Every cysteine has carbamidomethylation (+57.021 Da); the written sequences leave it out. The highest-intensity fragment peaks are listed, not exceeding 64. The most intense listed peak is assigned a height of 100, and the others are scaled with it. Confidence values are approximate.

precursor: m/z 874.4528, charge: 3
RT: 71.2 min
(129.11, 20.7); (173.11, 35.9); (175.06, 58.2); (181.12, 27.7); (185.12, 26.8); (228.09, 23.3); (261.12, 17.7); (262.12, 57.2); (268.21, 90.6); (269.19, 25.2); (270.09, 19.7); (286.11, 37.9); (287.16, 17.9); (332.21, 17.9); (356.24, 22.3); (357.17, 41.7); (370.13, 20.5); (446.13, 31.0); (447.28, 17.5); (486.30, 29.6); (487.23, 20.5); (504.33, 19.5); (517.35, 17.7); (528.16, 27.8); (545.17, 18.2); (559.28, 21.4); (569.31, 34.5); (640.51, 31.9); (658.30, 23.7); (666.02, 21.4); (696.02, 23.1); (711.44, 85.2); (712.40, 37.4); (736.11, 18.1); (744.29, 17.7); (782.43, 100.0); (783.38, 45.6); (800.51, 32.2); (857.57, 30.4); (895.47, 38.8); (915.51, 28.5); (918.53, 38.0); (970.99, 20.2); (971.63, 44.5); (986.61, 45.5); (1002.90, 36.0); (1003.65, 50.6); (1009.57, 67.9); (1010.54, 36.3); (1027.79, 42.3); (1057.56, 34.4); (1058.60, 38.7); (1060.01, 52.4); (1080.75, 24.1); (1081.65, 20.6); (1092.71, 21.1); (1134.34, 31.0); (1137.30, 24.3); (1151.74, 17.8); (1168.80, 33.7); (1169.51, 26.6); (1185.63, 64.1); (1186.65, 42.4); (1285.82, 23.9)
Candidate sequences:
- ATIAFLGLGHMGGPM[Oxidation]AANLAAAGHTVR (prob. 0.55)
- ATIAFLGLGHM[Oxidation]GGPMAANLAAAGHTVR (prob. 0.40)
Localization is not certain.
Protein: 3-hydroxyisobutyrate dehydrogenase (mmsB, A0QSJ0) | Organism: Mycolicibacterium smegmatis
Identified fragments (best match): 173.11 is b2 | 175.06 is y1 | 286.11 is b3 | 356.24 is y7^2 | 357.17 is b4 | 486.30 is b5-18 | 504.33 is b5 | 569.31 is y5 | 640.51 is y6 | 711.44 is y7 | 712.40 is y7 isotope | 736.11 is b15^2 | 782.43 is y8 | 783.38 is y8 isotope | 895.47 is y9 | 1002.90 is y21^2 | 1009.57 is y10 | 1010.54 is y10 isotope | 1060.01 is y22^2 | 1151.74 is y12 | 1168.80 is y24^2 | 1169.51 is b12

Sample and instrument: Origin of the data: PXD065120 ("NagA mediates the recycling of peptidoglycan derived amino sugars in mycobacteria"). This sample is of Mycolicibacterium smegmatis origin. The protease used was trypsin. Instrument of acquisition: Orbitrap Fusion. Low-resolution MS/MS; allow 0.5 m/z on fragment masses.